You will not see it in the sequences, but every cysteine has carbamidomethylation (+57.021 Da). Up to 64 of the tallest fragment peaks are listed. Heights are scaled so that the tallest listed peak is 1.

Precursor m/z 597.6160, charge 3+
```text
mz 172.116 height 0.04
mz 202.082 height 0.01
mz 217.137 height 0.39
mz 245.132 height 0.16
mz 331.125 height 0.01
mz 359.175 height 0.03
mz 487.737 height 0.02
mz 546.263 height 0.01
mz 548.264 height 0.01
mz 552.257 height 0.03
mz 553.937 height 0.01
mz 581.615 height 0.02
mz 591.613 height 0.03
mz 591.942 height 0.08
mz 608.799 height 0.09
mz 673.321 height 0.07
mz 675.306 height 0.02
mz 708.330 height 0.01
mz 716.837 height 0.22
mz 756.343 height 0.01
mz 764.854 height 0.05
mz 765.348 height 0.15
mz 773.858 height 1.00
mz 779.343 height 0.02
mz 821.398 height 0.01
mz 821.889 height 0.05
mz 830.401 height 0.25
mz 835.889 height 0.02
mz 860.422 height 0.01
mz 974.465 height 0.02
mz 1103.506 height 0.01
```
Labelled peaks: 773.858 is y13++; 217.137 is a2; 830.401 is y14++; 716.837 is y12++; 245.132 is b2; 765.348 is y13-NH3++; 608.799 is y10++; 591.942 is precursor-NH3+++; 673.321 is y11++; 821.889 is y14-NH3++; 764.854 is y13-H2O++; 591.613 is precursor-H2O+++; 359.175 is b3; 552.257 is y9++; 675.306 is y5; 487.737 is y8++; 974.465 is y8; 202.082 is int. NS; 553.937 is y14+++; 860.422 is y7; 546.263 is y4; 331.125 is int. NSE; 1103.506 is y9; 821.398 is y14-H2O++; 708.330 is y12-NH3++
Proposed sequence: MLNSELENGKENQER
Reliability: 99%
Mods: none; Elemental formula: C71H119N23O29S; Monoisotopic mass: 1789.8265 Da; Share of listed intensity explained: 96%; Bond coverage: 10 of 14; Precursor neutral mass: 1789.826 Da

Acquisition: Acquired with HCD fragmentation. The sample consists of synthetic peptides.